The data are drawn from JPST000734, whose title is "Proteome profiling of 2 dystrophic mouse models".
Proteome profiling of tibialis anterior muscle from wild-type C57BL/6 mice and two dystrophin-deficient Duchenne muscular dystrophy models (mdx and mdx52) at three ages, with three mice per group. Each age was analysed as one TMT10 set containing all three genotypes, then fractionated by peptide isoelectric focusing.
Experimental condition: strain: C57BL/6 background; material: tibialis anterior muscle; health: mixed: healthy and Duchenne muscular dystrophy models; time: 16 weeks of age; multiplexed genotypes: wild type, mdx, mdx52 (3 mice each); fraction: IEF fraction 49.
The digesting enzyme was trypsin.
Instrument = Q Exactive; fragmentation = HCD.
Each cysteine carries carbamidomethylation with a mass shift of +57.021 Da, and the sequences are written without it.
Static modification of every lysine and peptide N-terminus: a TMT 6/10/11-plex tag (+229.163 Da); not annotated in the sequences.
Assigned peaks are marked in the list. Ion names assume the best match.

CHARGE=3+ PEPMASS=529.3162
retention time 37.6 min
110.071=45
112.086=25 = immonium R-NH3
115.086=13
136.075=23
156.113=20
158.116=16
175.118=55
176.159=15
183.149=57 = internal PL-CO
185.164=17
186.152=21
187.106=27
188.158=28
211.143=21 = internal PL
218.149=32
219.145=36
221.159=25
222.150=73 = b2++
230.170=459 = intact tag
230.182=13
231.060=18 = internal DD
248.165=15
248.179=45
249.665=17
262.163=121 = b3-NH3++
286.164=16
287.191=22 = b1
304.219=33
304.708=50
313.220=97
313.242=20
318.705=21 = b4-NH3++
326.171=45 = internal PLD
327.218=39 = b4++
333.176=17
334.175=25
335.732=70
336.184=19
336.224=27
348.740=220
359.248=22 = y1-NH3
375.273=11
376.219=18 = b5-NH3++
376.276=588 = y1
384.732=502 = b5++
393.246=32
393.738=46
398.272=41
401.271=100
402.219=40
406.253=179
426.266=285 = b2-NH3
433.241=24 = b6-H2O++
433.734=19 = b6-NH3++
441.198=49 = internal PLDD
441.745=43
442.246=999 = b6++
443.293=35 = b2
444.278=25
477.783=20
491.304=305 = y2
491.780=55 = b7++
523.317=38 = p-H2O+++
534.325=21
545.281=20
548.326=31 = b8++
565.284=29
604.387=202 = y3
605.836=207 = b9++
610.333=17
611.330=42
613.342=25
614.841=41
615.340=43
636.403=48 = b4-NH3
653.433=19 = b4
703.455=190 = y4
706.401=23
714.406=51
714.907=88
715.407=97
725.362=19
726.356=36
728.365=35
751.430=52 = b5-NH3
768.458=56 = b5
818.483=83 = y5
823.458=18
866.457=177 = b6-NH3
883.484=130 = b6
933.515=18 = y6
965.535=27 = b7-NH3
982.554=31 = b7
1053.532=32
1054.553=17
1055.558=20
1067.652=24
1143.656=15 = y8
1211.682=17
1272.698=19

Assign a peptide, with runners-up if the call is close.
GRPLDDVIDK
ID confidence: very high

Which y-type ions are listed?
y1, y2, y3, y4, y5, y6 and y8.

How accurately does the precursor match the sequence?
theoretical_mz=529.3153; error=+1.7 ppm.